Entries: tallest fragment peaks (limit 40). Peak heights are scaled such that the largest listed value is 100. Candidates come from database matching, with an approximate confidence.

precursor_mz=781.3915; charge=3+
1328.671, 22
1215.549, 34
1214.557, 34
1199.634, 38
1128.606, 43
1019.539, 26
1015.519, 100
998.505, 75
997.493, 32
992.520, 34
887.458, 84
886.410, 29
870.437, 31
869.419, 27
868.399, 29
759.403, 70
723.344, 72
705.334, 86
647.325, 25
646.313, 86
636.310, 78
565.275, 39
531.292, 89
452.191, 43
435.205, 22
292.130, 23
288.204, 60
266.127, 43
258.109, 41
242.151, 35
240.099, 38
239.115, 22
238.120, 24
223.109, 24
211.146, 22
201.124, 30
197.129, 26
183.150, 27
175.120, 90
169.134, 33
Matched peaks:
| m/z | ion |
|---|---|
| 175.12 | y1 |
| 240.10 | int. QE-H2O |
| 242.15 | int. IQ |
| 258.11 | int. QE |
| 266.13 | b2 |
| 288.20 | y2 |
| 292.13 | int. YQ |
| 452.19 | b4 |
| 531.29 | y4 |
| 565.28 | b5 |
| 636.31 | b6 |
| 646.31 | y5 |
| 705.33 | b7-H2O |
| 723.34 | b7 |
| 759.40 | y6 |
| 868.40 | b8-H2O |
| 870.44 | y7-NH3 |
| 886.41 | b8 |
| 887.46 | y7 |
| 998.51 | y8-NH3 |
| 1015.52 | y8 |
| 1128.61 | y9 |
| 1199.63 | y10 |
| 1214.56 | b11 |
| 1328.67 | y11 |
Rank 1: HQADIASYQEAIQQLDNELR
Reliability: firm, 99%
Chemical formula: C99H156N30O36 | Mass error: +9.7 ppm | Explained intensity: 77% | Cleavages seen: 16 of 19 | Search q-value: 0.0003 | Taxon: Cavia porcellus | Neutral mass: 2341.153 Da | Stretches of unproven order: H1-Q2, A3-D4, N17-E18

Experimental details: The study's record names Rattus norvegicus and Cavia porcellus. The sample: run type: fraction series; material: cochlea (whole tissue); health: healthy; extract: SDS-PAGE in-gel trypsin digest; fraction: gel slice 2. Proteolysis: trypsin. Mass spectrometer Q Exactive, fragmentation HCD.